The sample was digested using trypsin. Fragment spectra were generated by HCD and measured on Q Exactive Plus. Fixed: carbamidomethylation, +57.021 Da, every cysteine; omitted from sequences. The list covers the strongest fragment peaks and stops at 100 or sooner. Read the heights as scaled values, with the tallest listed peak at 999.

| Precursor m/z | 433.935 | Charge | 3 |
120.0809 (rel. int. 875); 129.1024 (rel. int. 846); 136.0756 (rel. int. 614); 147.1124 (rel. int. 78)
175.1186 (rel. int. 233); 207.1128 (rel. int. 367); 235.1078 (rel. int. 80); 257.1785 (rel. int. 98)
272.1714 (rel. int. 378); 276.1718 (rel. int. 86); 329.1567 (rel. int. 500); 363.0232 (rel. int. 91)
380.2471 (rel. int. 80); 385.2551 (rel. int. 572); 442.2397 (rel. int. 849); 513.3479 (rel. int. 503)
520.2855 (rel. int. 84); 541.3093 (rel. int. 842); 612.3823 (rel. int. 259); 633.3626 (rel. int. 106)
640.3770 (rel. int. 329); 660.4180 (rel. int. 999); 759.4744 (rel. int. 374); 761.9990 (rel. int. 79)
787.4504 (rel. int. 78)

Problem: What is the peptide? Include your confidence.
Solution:
1. RGDIVVFKLPR (0.99)

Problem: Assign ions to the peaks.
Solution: Imm-F 120.08, y1 175.12, y4²⁺ 257.18, y2 272.17, internal FK 276.17, b3 329.16, y6²⁺ 380.25, y3 385.26, b4 442.24, y4 513.35, b5 541.31, a6 612.38, b6 640.38, y5 660.42, b7 787.45

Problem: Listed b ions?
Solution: b3, b4, b5, b6 and b7.

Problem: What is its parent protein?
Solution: Signal peptidase I (CCNA_01629, A0A0H3C8K1), residues 94 to 104.

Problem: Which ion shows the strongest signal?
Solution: The peak at m/z 660.4180 is y5: the last 5 residues (FKLPR), charge 1+.

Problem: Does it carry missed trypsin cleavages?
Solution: 2, on the C-terminal side of R1 and K8.